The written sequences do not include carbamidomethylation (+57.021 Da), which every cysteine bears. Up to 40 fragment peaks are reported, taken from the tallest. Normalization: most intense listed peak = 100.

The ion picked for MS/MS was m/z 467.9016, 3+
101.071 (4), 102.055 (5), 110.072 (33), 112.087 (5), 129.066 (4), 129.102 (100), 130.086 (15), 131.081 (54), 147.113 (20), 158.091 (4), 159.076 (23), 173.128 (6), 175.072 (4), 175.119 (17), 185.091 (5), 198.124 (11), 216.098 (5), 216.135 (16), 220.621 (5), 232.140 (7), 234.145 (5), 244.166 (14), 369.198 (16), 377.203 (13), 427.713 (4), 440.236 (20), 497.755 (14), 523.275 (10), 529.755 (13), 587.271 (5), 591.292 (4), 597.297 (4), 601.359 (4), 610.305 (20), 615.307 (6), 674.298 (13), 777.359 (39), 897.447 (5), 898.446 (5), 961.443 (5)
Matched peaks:
mz,ion
101.071,a2
110.072,immonium H
112.087,immonium R-NH3
129.066,b2
158.091,y1-NH3
175.119,y1
216.098,b3
220.621,y4²⁺
232.140,y2
369.198,y3
440.236,y4
497.755,y10-CH4SO²⁺
523.275,y5-CH4SO
529.755,y10²⁺
587.271,y5
597.297,b7-H2O
610.305,y6-CH4SO
615.307,b7
674.298,y6
897.447,y9-CH4SO
898.446,y9-CH4SO iso1
961.443,y9
Peptide: AGSKPSSLSM[+15.9949]AHGR
Match confidence: 99%
Modifications: oxidation on M10
Molecular formula: C56H96N20O20S
Precursor mass error: -0.1 ppm
Intensity explained: 39%
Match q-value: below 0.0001
Protein match: Protein bassoon (Bsn, O88737)
Location: 3489-3502
Species: Mus musculus

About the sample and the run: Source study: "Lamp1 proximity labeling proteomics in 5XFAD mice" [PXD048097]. The sample was obtained from Mus musculus. Sample details: treatment: proximity labeling with Lamp1 bait. The peptides come from proteins digested with trypsin. Acquired on Q Exactive with HCD.